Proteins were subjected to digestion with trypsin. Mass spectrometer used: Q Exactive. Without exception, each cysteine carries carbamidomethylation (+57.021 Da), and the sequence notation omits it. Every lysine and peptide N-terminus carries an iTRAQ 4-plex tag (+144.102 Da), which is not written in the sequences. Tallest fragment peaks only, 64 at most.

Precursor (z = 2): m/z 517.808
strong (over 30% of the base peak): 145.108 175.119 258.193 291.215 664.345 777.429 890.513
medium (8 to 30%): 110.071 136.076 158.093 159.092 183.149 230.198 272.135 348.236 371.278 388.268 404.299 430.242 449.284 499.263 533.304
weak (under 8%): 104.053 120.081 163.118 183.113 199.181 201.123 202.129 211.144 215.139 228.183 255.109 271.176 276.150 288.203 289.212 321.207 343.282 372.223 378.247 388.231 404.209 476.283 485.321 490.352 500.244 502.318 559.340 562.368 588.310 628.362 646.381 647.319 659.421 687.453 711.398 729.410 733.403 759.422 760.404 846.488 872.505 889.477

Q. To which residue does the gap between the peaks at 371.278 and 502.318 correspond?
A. For a gap of 131.040, the match is methionine (M), with residue mass 131.040.

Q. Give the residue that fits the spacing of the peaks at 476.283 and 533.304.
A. The residue mass of glycine (G) is 57.021, which matches the gap of 57.021.

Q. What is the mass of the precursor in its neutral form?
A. (m/z − 1.00728) × 2 = 1033.601 Da.

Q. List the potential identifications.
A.
* ILMGSTLR (prob. 99%)

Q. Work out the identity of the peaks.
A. {"104.05": "Imm-M", "145.11": "whole tag", "158.09": "y1-NH3", "175.12": "y1", "215.14": "int(TL)", "230.20": "a1", "258.19": "b1", "271.18": "y2-NH3", "288.20": "y2", "343.28": "a2", "371.28": "b2", "372.22": "y3-NH3", "476.28": "y4", "502.32": "b3", "533.30": "y5", "559.34": "b4", "628.36": "b5-H2O", "647.32": "y6-NH3", "664.35": "y6", "729.41": "b6-H2O", "759.42": "y7-H2O", "760.40": "y7-NH3", "777.43": "y7"}

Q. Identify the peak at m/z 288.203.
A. Ion y2 is the peak at m/z 288.203: the last 2 residues (LR), charge 1+.

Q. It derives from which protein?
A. cAMP-dependent protein kinase type I-beta regulatory subunit (Prkar1b, P12849), residues 234 to 241 (not unique: other genes encoding it, 1).

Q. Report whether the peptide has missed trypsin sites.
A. Count: 0.